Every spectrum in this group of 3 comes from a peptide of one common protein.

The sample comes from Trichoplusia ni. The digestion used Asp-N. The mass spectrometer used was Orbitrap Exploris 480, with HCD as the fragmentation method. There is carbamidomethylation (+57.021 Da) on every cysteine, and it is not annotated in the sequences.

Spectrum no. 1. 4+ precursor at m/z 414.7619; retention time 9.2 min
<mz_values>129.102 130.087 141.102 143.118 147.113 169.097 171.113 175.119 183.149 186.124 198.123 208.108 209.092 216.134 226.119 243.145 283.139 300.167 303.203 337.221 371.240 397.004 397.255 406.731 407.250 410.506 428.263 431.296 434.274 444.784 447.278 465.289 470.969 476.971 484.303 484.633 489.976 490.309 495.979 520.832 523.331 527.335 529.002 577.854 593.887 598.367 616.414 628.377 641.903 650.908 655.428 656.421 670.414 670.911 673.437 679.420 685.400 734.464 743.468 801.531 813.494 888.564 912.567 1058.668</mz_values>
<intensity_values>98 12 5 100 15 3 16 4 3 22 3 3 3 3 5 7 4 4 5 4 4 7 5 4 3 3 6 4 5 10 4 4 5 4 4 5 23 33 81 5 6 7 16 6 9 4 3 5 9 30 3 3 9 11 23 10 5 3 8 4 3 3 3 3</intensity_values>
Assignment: AVGKNKGLSKGGKKGVK (confidence 99%)
Fragment matches:
y1+ 147.113
y3+ 303.203
y4+ 431.296
y6+ 616.414
y7+ 673.437
y7++ 337.221
y8+ 801.531
y9+ 888.564
y9++ 444.784
y11+ 1058.668
y12++ 593.887
y13++ 650.908
y13+++ 434.274
y14+++ 476.971
y15++ 743.468
y15+++ 495.979
y16+++ 529.002
y16++++ 397.004
b2+ 171.113
b6+ 598.367
y1-H2O+ 129.102
y1-NH3+ 130.087
y11-H2O++ 520.832
y13-H2O++ 641.903
y15-H2O++ 734.464
a2+ 143.118
precursor-NH3++++ 410.506
internal GK 186.124
internal SK-H2O 198.123
internal SK 216.134
internal KN 243.145
internal GKN 300.167
internal KNK 371.240
internal GKNK 428.263
y16++++ isotope 397.255

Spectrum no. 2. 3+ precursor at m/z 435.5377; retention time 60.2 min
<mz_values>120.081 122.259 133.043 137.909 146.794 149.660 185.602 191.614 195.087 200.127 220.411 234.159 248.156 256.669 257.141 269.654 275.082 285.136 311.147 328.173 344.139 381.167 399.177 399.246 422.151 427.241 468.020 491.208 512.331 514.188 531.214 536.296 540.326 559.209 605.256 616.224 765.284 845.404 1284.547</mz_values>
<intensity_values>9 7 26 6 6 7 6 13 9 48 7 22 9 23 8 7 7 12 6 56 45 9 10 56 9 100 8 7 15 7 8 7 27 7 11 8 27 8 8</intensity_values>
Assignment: GRNVLCNFHGM (confidence 99%)
Fragment matches:
y3+ 344.139
y4+ 491.208
y5+ 605.256
y6+ 765.284
b3+ 328.173
b4+ 427.241
b5+ 540.326
b3-NH3+ 311.147
a4+ 399.246
a5+ 512.331
internal HG 195.087
internal FH-CO 257.141
internal CN 275.082
internal FH 285.136
internal NFH 399.177
internal CNF 422.151
internal CNFH 559.209
imm. F 120.081
imm. C(cam) 133.043

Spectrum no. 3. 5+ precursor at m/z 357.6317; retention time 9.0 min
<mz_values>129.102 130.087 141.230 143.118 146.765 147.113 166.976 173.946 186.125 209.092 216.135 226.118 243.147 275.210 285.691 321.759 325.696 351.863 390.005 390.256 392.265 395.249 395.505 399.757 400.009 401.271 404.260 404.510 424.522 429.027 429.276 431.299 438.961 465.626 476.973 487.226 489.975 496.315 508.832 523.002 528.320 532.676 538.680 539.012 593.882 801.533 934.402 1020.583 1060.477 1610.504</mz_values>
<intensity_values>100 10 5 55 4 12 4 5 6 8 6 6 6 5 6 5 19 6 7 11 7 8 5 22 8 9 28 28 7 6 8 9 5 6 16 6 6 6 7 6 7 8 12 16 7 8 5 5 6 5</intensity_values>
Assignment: AVGKNKGLSKGGKKGVKK (confidence 99%)
Fragment matches:
y1+ 147.113
y2+ 275.210
y4+ 431.299
y8+ 801.533
y8++ 401.271
y10++ 508.832
y12++ 593.882
y13+++ 438.961
y14+++ 476.973
y16+++ 538.680
y1-H2O+ 129.102
y1-NH3+ 130.087
a2+ 143.118
internal KGG 243.147
y16+++ isotope 539.012

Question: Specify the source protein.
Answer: Small ribosomal subunit protein eS1 (LOC113498677, A0A7E5W2S7).

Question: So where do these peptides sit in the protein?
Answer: AVGKNKGLSKGGKKGVK (2-18), AVGKNKGLSKGGKKGVKK (2-19), GRNVLCNFHGM (96-106).

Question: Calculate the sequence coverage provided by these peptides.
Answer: They cover 29 of 264 residues (11%).